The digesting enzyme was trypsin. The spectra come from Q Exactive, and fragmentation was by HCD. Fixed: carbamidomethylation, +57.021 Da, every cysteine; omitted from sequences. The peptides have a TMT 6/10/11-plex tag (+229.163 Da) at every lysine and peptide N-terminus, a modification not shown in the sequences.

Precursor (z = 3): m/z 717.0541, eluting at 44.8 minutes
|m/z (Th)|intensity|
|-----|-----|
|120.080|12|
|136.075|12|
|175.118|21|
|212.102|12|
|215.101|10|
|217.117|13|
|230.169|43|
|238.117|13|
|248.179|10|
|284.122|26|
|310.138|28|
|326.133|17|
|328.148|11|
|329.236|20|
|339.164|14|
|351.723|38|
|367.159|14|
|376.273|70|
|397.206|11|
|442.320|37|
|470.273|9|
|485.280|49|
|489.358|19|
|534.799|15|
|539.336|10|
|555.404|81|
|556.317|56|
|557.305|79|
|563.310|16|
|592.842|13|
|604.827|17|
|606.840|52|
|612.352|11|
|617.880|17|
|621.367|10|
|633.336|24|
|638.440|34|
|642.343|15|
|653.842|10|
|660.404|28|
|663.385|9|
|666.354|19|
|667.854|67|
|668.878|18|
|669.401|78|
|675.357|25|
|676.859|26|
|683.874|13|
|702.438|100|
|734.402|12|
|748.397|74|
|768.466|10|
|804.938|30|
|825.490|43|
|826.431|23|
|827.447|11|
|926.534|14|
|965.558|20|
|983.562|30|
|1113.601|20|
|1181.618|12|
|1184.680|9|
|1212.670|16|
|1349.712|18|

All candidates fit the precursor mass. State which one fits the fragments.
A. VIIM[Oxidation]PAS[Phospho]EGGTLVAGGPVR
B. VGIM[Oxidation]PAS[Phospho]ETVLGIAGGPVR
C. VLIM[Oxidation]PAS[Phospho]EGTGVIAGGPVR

(C)
Matched b and y ions stand at 10 for A, 5 for B and 12 for C.

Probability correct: 90%
Annotation: 175.118 [y1], 212.102 [internal-GGP], 230.169 [tag ion], 329.236 [b1], 442.320 [b2], 485.280 [y5], 555.404 [b3], 556.317 [y6], 638.440 [b4-64], 669.401 [y7], 675.357 [y15-98^2+], 702.438 [b4], 768.466 [y8], 825.490 [y9], 926.534 [y10], 983.562 [y11], 1181.618 [y13-98], 1349.712 [y15-98]